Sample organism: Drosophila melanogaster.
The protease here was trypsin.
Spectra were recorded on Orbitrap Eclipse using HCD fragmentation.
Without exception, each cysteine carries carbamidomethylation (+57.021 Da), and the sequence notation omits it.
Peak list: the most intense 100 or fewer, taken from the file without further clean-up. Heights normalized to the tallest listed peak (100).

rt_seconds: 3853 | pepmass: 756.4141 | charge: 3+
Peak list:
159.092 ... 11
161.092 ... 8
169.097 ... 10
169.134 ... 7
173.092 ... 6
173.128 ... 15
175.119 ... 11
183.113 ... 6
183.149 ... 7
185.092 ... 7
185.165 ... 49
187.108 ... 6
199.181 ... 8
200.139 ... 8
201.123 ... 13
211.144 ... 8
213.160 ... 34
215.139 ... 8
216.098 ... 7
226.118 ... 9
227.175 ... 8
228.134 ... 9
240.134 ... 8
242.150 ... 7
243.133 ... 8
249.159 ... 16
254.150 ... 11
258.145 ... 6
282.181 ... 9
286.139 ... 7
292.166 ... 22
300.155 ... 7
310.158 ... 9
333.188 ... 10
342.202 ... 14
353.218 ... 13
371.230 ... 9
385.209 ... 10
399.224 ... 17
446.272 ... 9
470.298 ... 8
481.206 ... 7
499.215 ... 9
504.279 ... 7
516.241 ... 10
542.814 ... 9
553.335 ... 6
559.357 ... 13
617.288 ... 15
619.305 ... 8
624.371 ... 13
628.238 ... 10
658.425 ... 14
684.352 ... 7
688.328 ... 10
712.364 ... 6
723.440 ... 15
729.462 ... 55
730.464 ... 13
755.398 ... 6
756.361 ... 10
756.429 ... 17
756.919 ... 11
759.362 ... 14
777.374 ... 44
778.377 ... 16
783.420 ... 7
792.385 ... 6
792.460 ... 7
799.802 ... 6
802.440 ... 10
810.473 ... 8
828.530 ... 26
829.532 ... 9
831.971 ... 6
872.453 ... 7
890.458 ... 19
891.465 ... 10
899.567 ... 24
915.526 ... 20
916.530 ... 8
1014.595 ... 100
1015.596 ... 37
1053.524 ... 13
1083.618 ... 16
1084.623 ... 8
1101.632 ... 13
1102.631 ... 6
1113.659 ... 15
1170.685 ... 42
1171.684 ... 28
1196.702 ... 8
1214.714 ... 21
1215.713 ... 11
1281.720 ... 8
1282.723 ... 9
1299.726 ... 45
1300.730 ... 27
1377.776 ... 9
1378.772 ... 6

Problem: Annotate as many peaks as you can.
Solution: 161.092: y2, 187.108: y4-NH3 2+, 240.134: internal-VSA-H2O, 254.150: internal-PGV, 258.145: internal-VSA, 292.166: b2, 310.158: y6 2+, 353.218: internal-PGVV, 371.230: internal-VSAL, 504.279: y5, 619.305: y6, 759.362: y8-H2O, 777.374: y8, 778.377: y8 M+1, 802.440: b8, 872.453: y9-H2O, 890.458: y9, 891.465: y9 M+1, 915.526: b9, 916.530: b9 M+1, 1014.595: b10, 1015.596: b10 M+1, 1053.524: y10, 1083.618: b11-H2O, 1084.623: b11-H2O M+1, 1101.632: b11, 1102.631: b11 M+1, 1196.702: b12-H2O, 1214.714: b12, 1215.713: b12 M+1, 1377.776: b13, 1378.772: b13 M+1

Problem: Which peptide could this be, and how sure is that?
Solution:
#1 YKPGVVSALVSLYLGTDNKTAA	firm

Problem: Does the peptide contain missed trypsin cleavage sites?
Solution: 1, namely after K19.

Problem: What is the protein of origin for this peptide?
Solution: Signal recognition particle subunit SRP72 (Srp72, Q5BHY9), residues 398 to 419.